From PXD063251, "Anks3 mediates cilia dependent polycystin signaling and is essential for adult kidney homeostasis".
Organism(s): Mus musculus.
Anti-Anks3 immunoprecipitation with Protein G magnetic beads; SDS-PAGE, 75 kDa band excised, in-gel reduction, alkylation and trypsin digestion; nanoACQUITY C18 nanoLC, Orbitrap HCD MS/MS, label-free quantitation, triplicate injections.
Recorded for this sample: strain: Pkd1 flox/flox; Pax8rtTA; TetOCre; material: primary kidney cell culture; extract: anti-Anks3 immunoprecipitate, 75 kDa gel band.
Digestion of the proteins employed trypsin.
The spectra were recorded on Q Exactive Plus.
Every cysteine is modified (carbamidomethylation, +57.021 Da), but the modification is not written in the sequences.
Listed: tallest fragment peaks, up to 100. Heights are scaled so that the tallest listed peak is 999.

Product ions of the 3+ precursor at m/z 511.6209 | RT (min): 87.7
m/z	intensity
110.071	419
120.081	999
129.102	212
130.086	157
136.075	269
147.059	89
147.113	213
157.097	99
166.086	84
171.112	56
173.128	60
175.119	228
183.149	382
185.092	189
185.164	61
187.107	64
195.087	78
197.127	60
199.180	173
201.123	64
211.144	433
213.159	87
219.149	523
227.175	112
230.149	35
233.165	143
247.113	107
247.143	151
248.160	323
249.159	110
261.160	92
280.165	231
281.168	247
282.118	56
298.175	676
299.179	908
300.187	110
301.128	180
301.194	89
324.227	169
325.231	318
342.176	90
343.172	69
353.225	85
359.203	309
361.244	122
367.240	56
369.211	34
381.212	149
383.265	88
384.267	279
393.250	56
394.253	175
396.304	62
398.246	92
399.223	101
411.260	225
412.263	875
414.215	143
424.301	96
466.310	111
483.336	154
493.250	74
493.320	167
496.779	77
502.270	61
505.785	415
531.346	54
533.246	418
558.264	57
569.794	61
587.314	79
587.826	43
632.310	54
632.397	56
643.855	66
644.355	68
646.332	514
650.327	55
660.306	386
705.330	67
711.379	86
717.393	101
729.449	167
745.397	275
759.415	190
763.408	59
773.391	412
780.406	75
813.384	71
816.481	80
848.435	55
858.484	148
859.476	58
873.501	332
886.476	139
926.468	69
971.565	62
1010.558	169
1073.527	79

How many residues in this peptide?
14 residues in total.

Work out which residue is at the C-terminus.
Lysine, written K.

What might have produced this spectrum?
VFIYHGSPTGIITK
Estimated confidence: confident
Next best: none close

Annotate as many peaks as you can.
mz,ion
110.071,H immonium
120.081,F immonium
129.102,y_1-H2O
130.086,y_1-NH3
136.075,Y immonium
147.113,y_1
219.149,a_2
230.149,y_2-H2O
247.143,b_2
248.160,y_2
282.118,internal HGS
361.244,y_3
369.211,internal PTGI
414.215,internal IYH
496.779,y_10-H2O++
505.785,y_10++
531.346,y_5
587.314,y_11++
632.397,y_6
643.855,y_12++
644.355,y_12++ isotope
717.393,y_13++
729.449,y_7
816.481,y_8
873.501,y_9
1010.558,y_10